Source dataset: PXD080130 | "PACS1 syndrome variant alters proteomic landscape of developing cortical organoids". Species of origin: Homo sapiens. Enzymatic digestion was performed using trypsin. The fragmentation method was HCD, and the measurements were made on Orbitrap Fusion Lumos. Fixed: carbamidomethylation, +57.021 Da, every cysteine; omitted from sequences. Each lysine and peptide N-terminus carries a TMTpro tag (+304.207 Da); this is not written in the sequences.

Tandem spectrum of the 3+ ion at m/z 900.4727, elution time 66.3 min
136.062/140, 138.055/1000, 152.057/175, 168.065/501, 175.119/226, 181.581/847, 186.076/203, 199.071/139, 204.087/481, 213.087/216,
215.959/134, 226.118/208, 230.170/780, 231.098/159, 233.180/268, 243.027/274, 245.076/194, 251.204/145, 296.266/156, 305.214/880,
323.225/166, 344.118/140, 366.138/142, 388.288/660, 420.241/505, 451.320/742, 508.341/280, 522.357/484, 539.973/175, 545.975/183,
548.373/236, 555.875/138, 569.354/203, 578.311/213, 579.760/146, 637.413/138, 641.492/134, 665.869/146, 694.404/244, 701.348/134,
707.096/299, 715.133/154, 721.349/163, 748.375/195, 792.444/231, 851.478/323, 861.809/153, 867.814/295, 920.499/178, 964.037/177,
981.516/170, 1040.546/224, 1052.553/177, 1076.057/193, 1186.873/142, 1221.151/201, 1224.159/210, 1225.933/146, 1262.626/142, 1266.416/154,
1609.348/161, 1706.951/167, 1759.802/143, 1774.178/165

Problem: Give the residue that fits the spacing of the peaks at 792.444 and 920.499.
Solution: The two peaks differ by 128.055; this matches glutamine (Q), residue mass 128.059.

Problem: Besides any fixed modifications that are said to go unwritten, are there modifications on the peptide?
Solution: Yes, it bears phosphorylation on S7.

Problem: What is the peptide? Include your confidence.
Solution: DASTLQS[+79.9663]QKAEGTGDAK
Estimated probability: 0.98

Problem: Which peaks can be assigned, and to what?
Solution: y1 (451.32), y2 (522.36), y4 (694.40), y7 (981.52), y8 (1052.55), b1 (420.24), b3 (578.31), b5 (792.44), b6 (920.50), b15-H3PO4++ (1040.55), b16-H3PO4++ (1076.06), precursor-H3PO4+++ (867.81), cleaved tag (305.21)

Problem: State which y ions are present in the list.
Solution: y1, y2, y4, y7 and y8.

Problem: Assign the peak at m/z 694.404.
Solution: m/z 694.404 is identified as y4, representing the last 4 residues (GDAK), charge 1+.